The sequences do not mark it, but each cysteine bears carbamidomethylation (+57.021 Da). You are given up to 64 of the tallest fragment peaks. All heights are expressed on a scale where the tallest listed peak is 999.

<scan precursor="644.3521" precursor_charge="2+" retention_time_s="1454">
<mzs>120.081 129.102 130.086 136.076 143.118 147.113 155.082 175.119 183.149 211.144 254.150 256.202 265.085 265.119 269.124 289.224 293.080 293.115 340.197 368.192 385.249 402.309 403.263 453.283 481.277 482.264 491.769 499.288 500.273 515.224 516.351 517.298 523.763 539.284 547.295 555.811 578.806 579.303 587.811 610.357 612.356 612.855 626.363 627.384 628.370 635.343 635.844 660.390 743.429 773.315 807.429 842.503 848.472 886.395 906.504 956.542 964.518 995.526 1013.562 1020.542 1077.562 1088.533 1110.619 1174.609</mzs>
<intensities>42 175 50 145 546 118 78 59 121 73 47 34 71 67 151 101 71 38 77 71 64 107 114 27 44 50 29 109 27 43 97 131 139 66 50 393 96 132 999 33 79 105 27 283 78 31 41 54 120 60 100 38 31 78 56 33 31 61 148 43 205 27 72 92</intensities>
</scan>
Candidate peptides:
1. IPGNVM(ox)EEIK(me)K, probability 90%
PTMs: oxidation on M6 and methylation on K10
Precursor error: -0.6 ppm
Intensity explained: 59%
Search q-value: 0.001
Order not shown by the fragments: none
Ions assigned: 147.113 (y1), 289.224 (y2), 402.309 (y3), 660.390 (y5), 807.429 (y6), 906.504 (y7), 1020.542 (y8), 1077.562 (y9), 539.284 (y9^2+), 1174.609 (y10), 587.811 (y10^2+), 211.144 (b2), 481.277 (b5), 886.395 (b8), 129.102 (y1-H2O), 130.086 (y1-NH3), 743.429 (y6-CH4SO), 842.503 (y7-CH4SO), 956.542 (y8-CH4SO), 1013.562 (y9-CH4SO), 1110.619 (y10-CH4SO), 555.811 (y10-CH4SO^2+), 578.806 (y10-H2O^2+), 579.303 (y10-NH3^2+), 183.149 (a2), 453.283 (a5), 612.356 (precursor-CH4SO^2+), 635.343 (precursor-H2O^2+), 635.844 (precursor-NH3^2+), 269.124 (internal PGN), 368.192 (internal PGNV), 612.855 (precursor-CH4SO^2+ M+1)

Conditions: Recorded for this sample: organism: Metallosphaera javensis and Candidatus Micrarchaeota ARM-1; material: whole cells; treatment: co-culture with symbiont ARM-1. For digestion, trypsin was used. Spectra from Orbitrap Exploris 480, fragmentation method HCD.